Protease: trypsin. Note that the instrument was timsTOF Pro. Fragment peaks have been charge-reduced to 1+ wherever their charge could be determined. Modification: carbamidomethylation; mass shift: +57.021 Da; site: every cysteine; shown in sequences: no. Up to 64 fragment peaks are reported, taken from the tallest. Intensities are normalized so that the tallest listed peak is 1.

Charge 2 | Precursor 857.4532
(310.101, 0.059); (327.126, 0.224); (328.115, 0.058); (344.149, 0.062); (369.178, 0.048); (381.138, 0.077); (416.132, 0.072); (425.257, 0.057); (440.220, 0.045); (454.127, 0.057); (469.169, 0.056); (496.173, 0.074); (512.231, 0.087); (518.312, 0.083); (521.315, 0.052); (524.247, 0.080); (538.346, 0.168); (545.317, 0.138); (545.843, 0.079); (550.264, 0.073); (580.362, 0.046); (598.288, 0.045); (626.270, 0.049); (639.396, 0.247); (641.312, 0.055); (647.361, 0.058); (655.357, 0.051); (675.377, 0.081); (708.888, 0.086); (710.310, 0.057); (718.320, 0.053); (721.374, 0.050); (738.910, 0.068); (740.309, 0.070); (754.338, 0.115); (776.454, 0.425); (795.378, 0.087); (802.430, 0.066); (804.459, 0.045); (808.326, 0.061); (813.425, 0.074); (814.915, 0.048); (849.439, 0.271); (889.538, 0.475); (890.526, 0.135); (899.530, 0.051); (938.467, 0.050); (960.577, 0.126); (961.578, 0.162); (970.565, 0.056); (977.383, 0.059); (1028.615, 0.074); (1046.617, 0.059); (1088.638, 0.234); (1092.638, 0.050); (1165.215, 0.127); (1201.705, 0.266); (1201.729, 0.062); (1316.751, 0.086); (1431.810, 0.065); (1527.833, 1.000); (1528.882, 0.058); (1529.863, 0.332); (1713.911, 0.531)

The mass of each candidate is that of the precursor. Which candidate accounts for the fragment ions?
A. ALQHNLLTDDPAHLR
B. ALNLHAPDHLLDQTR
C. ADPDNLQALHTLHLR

ADPDNLQALHTLHLR (C). How many b and y ions does each candidate match? 1 for A, 0 for B and 12 for C.

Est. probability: 0.99
Ions assigned: 425.257 y(3), 538.346 y(4), 639.396 y(5), 776.454 y(6), 889.538 y(7), 960.577 y(8), 1088.638 y(9), 1201.705 y(10), 1527.833 y(13), 626.270 b(6), 754.338 b(7), 938.467 b(9), 521.315 y(4)-NH3, 813.425 y(14)-NH3 2+, 381.138 b(4)-H2O, 496.173 b(5)-NH3, 598.288 a(6), 1713.911 precursor, 328.115 int(DPD)